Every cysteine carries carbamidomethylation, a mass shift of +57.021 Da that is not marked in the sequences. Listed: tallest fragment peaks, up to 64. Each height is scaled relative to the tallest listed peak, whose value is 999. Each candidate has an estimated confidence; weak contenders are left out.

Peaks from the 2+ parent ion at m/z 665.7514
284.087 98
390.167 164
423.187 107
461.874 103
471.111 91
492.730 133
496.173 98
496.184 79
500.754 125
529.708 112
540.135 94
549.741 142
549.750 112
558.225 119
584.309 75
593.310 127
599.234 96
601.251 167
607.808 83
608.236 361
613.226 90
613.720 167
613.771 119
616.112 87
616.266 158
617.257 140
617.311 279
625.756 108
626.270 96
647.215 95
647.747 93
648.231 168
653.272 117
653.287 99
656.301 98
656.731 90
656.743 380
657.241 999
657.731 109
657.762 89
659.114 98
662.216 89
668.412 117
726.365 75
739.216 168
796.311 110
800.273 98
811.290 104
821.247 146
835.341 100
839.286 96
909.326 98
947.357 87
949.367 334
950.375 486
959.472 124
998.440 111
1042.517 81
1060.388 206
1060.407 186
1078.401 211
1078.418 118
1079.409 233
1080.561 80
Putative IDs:
- DHENY[+79.9663]VACSR (confidence 0.99)
Modifications: phosphorylation on Y5
Molecular formula: C50H76N17O22PS
Mass error: +5.5 ppm
Bond coverage: 6 of 9
From protein: Small G protein signaling modulator 3 (SGSM3, Q96HU1)
Position in protein: 470-479
Taxon: Homo sapiens
Residues whose order the peaks leave open: V6-A7, C8-R10
Explained peaks: 496.184 = b4+; 599.234 = y9-H2O++; 608.236 = y9++; 656.743 = precursor-H2O++; 657.241 = precursor-NH3++; 739.216 = b5+; 821.247 = b6-NH3+; 909.326 = b7+; 949.367 = y7+; 1060.388 = y8-H2O+; 1078.401 = y8+; 1079.409 = y8+ M+1

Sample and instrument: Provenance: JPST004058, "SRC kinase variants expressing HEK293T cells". The sample was obtained from Homo sapiens. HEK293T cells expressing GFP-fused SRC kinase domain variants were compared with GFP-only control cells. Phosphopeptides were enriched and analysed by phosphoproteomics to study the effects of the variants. Conditions of this sample: strain: HEK293T; material: cell lysate; extract: TiO2 phosphopeptide enrichment. Digestion protease: trypsin.